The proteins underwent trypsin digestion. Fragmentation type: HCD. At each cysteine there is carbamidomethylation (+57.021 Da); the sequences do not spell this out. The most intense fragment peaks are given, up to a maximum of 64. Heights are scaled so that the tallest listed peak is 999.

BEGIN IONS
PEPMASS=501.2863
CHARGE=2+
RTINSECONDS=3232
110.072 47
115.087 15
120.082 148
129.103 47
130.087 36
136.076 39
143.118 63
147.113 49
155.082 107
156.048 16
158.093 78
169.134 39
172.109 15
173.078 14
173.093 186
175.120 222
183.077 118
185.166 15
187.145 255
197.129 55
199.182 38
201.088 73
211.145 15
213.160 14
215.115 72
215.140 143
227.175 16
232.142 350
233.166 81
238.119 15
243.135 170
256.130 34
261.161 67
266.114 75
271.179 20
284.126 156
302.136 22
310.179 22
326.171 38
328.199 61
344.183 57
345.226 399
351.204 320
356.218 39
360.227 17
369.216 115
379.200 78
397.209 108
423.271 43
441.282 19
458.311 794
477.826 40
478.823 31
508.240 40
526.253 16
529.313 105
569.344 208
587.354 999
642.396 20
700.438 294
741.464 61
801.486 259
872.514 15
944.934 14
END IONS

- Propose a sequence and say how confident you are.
  EATLELLGR (prob. 0.99)

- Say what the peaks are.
  - 587.35: y(5)
- 458.31: y(4)
- 345.23: y(3)
- 232.14: y(2)
- 700.44: y(6)
- 801.49: y(7)
- 187.15: int(TL-CO)
- 175.12: y(1)
- 569.34: y(5)-H2O
- 173.09: a(2)
- 243.14: int(LE)
- 284.13: b(3)-H2O
- 215.14: int(TL)
- 183.08: b(2)-H2O
- 397.21: b(4)-H2O
- 158.09: y(1)-NH3
- 201.09: b(2)
- 215.12: y(2)-NH3
- 328.20: y(3)-NH3
- 344.18: int(TLE)
- 197.13: int(TL-H2O)
- 356.22: int(LEL)
- 326.17: int(TLE-H2O)
- 199.18: int(LL-CO)
- 302.14: b(3)
- 441.28: y(4)-NH3
- 227.18: int(LL)
- 526.25: b(5)-H2O

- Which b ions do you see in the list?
  b2 and b3.

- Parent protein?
  Tumor necrosis factor receptor superfamily member 1A (TNFRSF1A, P19438), residues 415 to 423.

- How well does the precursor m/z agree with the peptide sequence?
  The theoretical m/z is 501.2849, which gives an error of +2.7 ppm.

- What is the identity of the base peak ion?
  Identity of m/z 587.354: y(5) - the last 5 residues (ELLGR), charge 1+.